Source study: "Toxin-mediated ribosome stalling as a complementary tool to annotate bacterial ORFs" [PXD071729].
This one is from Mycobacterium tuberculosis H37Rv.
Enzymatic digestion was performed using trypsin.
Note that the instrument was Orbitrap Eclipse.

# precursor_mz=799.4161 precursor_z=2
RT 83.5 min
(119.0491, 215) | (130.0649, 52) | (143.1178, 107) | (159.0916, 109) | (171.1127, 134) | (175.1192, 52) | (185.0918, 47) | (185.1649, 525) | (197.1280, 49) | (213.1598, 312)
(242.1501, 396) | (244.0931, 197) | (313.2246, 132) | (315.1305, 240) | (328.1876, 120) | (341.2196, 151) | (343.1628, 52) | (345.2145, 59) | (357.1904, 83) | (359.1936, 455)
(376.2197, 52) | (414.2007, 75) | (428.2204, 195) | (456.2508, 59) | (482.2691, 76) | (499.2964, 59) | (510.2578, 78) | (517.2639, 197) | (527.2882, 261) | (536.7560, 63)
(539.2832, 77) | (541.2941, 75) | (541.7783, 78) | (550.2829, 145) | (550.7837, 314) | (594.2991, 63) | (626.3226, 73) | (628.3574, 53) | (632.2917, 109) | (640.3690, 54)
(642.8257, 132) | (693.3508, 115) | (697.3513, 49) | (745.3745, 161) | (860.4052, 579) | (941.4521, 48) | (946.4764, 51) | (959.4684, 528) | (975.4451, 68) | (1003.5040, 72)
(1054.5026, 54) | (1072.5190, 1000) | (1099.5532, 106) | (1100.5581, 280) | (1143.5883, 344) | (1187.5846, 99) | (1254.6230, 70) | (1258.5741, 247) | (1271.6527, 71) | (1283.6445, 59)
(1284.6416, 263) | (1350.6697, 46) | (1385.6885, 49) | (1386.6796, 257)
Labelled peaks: nothing assigned
Call: not identified
Measured neutral mass: 1596.818 Da